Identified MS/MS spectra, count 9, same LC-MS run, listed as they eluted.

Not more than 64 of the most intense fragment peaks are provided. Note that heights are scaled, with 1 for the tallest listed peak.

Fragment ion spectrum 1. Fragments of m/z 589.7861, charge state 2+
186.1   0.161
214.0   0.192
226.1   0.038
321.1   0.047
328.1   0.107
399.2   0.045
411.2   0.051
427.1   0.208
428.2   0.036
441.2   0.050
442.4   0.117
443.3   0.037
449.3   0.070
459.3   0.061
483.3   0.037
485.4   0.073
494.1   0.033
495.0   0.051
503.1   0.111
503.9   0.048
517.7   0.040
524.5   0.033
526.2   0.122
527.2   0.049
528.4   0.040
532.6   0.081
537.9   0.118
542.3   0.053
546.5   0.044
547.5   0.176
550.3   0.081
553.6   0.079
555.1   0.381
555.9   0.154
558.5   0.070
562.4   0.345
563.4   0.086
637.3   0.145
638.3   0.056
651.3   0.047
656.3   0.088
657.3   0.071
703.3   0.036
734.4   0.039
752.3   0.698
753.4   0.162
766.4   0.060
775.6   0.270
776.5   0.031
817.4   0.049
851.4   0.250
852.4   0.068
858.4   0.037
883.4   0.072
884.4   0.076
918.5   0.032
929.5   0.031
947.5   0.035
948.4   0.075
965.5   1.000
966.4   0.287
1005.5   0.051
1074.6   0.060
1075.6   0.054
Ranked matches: {"NVNVDSTGASSK": 0.99}
PTMs: none; Matched intensity: 54%; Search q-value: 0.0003; Residues whose order the peaks leave open: G8-A9, S10-K12
Peak labels:
186.1  a2
214.0  b2
321.1  y3
328.1  b3
399.2  a4
427.1  b4
428.2  b4 iso1
449.3  y5
483.3  y10^2
532.6  y11^2
542.3  b5
550.3  y6
637.3  y7
638.3  y7 iso1
734.4  y8-H2O
752.3  y8
753.4  y8 iso1
851.4  y9
852.4  y9 iso1
858.4  b9
947.5  y10-H2O
948.4  y10-NH3
965.5  y10
966.4  y10 iso1

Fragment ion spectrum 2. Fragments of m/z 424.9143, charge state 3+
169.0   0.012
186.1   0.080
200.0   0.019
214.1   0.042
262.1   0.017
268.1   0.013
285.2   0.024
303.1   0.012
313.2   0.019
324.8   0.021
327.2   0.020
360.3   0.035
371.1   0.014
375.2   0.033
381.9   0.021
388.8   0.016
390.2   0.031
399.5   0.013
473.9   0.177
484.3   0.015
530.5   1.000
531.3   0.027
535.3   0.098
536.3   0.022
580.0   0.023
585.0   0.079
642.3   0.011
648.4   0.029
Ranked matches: {"NVILATGSVDRK": 0.90}
PTMs: none; Matched intensity: 71%; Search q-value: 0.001; Residues whose order the peaks leave open: L4-A5, T6-K12
Peak labels:
186.1  a2
214.1  b2
285.2  y2-H2O
381.9  y7^2
473.9  y9^2
530.5  y10^2
580.0  y11^2

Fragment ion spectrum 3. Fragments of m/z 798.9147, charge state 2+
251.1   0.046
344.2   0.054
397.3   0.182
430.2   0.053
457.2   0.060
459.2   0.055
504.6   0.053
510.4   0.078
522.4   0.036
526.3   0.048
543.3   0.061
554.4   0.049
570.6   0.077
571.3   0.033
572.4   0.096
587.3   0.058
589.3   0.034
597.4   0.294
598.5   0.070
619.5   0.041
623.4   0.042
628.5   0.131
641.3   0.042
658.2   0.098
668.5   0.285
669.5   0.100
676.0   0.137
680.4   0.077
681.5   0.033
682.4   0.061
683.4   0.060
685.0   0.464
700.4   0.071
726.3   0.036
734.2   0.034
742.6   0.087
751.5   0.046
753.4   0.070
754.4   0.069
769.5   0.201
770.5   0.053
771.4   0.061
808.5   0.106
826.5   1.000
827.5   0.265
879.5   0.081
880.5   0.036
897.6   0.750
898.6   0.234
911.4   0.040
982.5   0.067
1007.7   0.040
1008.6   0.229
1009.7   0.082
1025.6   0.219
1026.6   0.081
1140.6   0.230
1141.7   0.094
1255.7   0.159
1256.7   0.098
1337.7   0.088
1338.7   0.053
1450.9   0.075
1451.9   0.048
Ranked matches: {"LDIDDQAGTASIHLK": 0.99}
PTMs: none; Matched intensity: 85%; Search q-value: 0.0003; Residues whose order the peaks leave open: none
Peak labels:
397.3  y3
457.2  b4
510.4  y4
554.4  b5-H2O
572.4  b5
597.4  y5
598.5  y5 iso1
628.5  y12^2
668.5  y6
669.5  y6 iso1
676.0  y13-H2O^2
682.4  b6-H2O
685.0  y13^2
700.4  b6
742.6  y14^2
751.5  y7-H2O
753.4  b7-H2O
769.5  y7
770.5  y7 iso1
771.4  b7
808.5  y8-H2O
826.5  y8
827.5  y8 iso1
879.5  y9-H2O
897.6  y9
898.6  y9 iso1
911.4  b9-H2O
982.5  b10-H2O
1007.7  y10-H2O
1008.6  y10-NH3
1009.7  y10-NH3 iso1
1025.6  y10
1026.6  y10 iso1
1140.6  y11
1141.7  y11 iso1
1255.7  y12
1256.7  y12 iso1
1337.7  b13
1338.7  b13 iso1
1450.9  b14
1451.9  b14 iso1

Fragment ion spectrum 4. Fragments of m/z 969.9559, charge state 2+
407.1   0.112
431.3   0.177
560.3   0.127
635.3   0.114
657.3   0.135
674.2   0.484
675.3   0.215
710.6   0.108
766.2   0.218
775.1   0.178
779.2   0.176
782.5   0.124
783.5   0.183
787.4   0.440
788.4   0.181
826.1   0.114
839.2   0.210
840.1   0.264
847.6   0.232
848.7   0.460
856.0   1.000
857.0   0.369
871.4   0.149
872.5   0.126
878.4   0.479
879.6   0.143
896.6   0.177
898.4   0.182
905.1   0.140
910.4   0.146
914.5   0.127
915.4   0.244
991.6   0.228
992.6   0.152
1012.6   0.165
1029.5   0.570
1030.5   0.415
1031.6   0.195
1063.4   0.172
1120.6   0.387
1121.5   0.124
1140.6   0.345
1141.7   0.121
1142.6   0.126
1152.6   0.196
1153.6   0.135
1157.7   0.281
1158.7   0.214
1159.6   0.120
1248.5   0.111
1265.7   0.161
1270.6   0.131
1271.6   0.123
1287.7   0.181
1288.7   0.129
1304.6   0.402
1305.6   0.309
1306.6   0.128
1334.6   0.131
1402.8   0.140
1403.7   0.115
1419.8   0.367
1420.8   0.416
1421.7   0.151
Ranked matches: {"LDYQDFQNQINEFHK": 0.99}
PTMs: none; Matched intensity: 49%; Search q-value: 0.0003; Residues whose order the peaks leave open: L1-D2, Y3-Q4, F13-K15
Peak labels:
431.3  y3
560.3  y4
635.3  b5
657.3  y5-NH3
674.2  y5
675.3  y5 iso1
787.4  y6
788.4  y6 iso1
856.0  y13^2
898.4  y7-NH3
910.4  b7
915.4  y7
1029.5  y8
1030.5  y8 iso1
1140.6  y9-NH3
1141.7  y9-NH3 iso1
1152.6  b9
1153.6  b9 iso1
1157.7  y9
1158.7  y9 iso1
1248.5  b10-NH3
1265.7  b10
1304.6  y10
1305.6  y10 iso1
1419.8  y11

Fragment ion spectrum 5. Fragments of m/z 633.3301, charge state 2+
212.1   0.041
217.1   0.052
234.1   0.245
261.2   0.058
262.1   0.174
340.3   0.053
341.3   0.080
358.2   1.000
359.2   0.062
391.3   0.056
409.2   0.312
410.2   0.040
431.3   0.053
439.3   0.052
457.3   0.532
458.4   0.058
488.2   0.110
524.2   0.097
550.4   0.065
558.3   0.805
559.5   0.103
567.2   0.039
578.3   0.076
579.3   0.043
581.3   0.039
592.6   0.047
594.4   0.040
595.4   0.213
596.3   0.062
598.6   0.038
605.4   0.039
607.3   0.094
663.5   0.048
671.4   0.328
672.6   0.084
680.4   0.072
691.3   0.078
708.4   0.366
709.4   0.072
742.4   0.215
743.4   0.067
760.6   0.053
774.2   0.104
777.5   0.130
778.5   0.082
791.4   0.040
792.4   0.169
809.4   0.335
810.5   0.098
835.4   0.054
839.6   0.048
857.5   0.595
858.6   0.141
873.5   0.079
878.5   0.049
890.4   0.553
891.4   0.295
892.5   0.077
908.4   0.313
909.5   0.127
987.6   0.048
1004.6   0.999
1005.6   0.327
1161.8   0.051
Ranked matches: {"NFFDAITVPNK": 0.99}
PTMs: none; Matched intensity: 81%; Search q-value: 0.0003; Residues whose order the peaks leave open: N1-F2, N10-K11
Peak labels:
234.1  a2
261.2  y2
262.1  b2
340.3  y3-H2O
341.3  y3-NH3
358.2  y3
359.2  y3 iso1
391.3  b3-H2O
409.2  b3
410.2  b3 iso1
439.3  y4-H2O
457.3  y4
458.4  y4 iso1
524.2  b4
558.3  y5
559.5  y5 iso1
578.3  b5-NH3
595.4  b5
596.3  b5 iso1
671.4  y6
672.6  y6 iso1
680.4  a6
691.3  b6-NH3
708.4  b6
709.4  b6 iso1
742.4  y7
743.4  y7 iso1
791.4  b7-H2O
792.4  b7-NH3
809.4  b7
810.5  b7 iso1
839.6  y8-H2O
857.5  y8
858.6  y8 iso1
890.4  b8-H2O
908.4  b8
909.5  b8 iso1
1004.6  y9

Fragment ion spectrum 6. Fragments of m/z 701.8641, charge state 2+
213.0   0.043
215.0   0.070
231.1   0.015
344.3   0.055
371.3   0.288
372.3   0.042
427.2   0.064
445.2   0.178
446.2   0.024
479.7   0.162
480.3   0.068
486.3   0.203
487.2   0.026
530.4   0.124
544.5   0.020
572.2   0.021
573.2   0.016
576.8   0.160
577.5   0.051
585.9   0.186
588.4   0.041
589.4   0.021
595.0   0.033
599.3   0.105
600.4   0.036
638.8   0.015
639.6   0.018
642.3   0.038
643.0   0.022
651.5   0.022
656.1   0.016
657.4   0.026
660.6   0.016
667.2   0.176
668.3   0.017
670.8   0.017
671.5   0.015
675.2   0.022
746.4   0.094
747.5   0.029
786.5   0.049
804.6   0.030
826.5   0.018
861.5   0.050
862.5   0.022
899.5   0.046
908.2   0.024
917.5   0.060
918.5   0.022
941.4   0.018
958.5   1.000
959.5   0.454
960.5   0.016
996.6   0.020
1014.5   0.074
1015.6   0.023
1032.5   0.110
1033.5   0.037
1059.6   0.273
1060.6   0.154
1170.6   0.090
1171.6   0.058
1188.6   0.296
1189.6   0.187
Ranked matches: {"TLETPDFLDPVR": 0.99}
PTMs: none; Matched intensity: 82%; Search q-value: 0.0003; Residues whose order the peaks leave open: P10-R12
Peak labels:
215.0  b2
344.3  b3
371.3  y3
372.3  y3 iso1
427.2  b4-H2O
445.2  b4
446.2  b4 iso1
479.7  y8^2
486.3  y4
487.2  y4 iso1
530.4  y9^2
585.9  y10-H2O^2
595.0  y10^2
599.3  y5
600.4  y5 iso1
651.5  y11^2
657.4  b6
746.4  y6
747.5  y6 iso1
786.5  b7-H2O
861.5  y7
862.5  y7 iso1
899.5  b8-H2O
917.5  b8
918.5  b8 iso1
958.5  y8
959.5  y8 iso1
1014.5  b9-H2O
1015.6  b9-H2O iso1
1032.5  b9
1033.5  b9 iso1
1059.6  y9
1060.6  y9 iso1
1170.6  y10-H2O
1188.6  y10
1189.6  y10 iso1

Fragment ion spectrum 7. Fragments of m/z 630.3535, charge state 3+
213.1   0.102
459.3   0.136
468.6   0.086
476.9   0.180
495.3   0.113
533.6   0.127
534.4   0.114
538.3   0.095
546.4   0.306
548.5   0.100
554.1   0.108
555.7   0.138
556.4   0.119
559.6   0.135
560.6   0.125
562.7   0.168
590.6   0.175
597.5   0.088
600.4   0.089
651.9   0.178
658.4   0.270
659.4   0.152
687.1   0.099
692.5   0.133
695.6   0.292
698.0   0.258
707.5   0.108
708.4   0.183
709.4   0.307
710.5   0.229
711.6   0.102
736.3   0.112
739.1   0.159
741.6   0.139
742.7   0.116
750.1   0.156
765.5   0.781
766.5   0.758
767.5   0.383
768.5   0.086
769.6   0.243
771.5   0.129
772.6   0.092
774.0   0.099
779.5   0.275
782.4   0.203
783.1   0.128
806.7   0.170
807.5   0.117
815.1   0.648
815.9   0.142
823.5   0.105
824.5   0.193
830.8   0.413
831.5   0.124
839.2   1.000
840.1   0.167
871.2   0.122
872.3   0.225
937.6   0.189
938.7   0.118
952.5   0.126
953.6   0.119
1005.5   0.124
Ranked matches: {"VIISSPIINWGYSAQIK": 0.99}
PTMs: none; Matched intensity: 39%; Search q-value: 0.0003; Residues whose order the peaks leave open: V1-I2, P6-I7, I8-N9, A14-I16
Peak labels:
213.1  b2
459.3  y4
476.9  y8^2
546.4  y5
590.6  y10^2
692.5  b7-H2O or y6-NH3
695.6  y12^2
709.4  y6
739.1  y13^2
766.5  y7
767.5  y7 iso1
782.4  y14^2
806.7  b15-H2O^2
839.2  y15^2
872.3  b16^2
937.6  b9
938.7  b9 iso1
952.5  y8

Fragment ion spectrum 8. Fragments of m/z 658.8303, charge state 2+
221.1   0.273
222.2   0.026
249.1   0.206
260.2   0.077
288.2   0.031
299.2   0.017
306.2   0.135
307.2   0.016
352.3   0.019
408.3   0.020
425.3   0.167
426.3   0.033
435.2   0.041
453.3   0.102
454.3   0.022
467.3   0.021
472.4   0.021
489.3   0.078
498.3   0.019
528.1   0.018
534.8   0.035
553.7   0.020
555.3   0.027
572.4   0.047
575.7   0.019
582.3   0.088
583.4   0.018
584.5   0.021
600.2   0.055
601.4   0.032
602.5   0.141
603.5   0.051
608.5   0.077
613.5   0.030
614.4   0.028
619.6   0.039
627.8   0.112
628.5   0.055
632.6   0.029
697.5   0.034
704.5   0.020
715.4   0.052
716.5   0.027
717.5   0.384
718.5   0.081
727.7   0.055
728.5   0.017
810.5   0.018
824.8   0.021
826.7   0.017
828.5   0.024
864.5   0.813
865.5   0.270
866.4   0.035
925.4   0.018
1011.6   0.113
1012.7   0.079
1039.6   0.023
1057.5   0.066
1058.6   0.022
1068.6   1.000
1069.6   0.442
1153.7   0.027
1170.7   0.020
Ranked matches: {"TFGFFDLNDIK": 0.99}
PTMs: none; Matched intensity: 86%; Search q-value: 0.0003; Residues whose order the peaks leave open: N8-D9
Peak labels:
221.1  a2
249.1  b2
260.2  y2
288.2  b3-H2O
306.2  b3
425.3  a4
435.2  b4-H2O
453.3  b4
454.3  b4 iso1
489.3  y4
534.8  y9^2
572.4  a5
582.3  b5-H2O
583.4  b5-H2O iso1
584.5  y5-H2O
600.2  b5
602.5  y5
603.5  y5 iso1
608.5  y10^2
715.4  b6
716.5  b6 iso1
717.5  y6
718.5  y6 iso1
828.5  b7
864.5  y7
865.5  y7 iso1
925.4  b8-NH3
1011.6  y8
1012.7  y8 iso1
1039.6  b9-H2O
1057.5  b9
1058.6  b9 iso1
1068.6  y9
1069.6  y9 iso1
1153.7  b10-NH3
1170.7  b10

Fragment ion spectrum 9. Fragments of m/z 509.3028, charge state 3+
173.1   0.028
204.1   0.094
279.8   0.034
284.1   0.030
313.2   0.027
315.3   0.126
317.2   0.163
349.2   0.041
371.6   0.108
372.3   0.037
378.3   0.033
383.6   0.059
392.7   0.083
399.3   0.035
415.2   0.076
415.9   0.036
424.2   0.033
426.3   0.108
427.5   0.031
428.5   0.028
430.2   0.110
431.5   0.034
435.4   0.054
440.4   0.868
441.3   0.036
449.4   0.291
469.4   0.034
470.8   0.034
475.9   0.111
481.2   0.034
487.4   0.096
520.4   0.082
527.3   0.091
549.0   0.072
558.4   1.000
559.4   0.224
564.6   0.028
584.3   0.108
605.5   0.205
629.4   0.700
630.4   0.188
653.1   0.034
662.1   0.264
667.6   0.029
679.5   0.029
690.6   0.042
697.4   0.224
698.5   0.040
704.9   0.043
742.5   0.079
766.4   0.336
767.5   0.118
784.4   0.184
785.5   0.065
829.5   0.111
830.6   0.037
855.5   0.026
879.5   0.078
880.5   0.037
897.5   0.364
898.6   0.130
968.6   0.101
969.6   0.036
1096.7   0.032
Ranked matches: {"VGELQGLSLAAGLLGK": 0.99}
PTMs: none; Matched intensity: 90%; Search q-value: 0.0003; Residues whose order the peaks leave open: V1-L4
Peak labels:
204.1  y2
279.8  y6^2
315.3  y7^2
317.2  y3
371.6  y8^2
392.7  b8^2
399.3  b4
415.2  y9^2
430.2  y4
440.4  b9-H2O^2
449.4  b9^2
469.4  y5-H2O
475.9  b10-H2O^2
487.4  y5
520.4  b11^2
527.3  b5
549.0  b12^2
558.4  y6
559.4  y6 iso1
564.6  y12^2
584.3  b6
605.5  b13^2
629.4  y7
630.4  y7 iso1
662.1  b14^2
690.6  b15^2
697.4  b7
698.5  b7 iso1
742.5  y8
766.4  b8-H2O
767.5  b8-H2O iso1
784.4  b8
785.5  b8 iso1
829.5  y9
830.6  y9 iso1
879.5  b9-H2O
880.5  b9-H2O iso1
897.5  b9
898.6  b9 iso1
968.6  b10
969.6  b10 iso1
1096.7  b12

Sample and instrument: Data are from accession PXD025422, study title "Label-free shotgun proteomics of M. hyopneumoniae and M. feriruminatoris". The study's record names Mesomycoplasma hyopneumoniae 232 and Mycoplasma feriruminatoris. Whole-proteome label-free shotgun comparison of a slow-growing mycoplasma (M. hyopneumoniae) and a fast-growing one (M. feriruminatoris) to study proteome features linked to growth rate. Cells of each species were grown in their own medium, lysed with urea or SDS buffer, with two biological replicates per condition and species. Experimental condition: strain: 232; material: cells; medium: Hayflick medium without glucose with 0.5% sodium pyruvate; time: 48 h growth. Digested with trypsin. MS2 spectra: CID, acquired on LTQ Orbitrap Velos. Fragment m/z values are accurate only to about 0.5.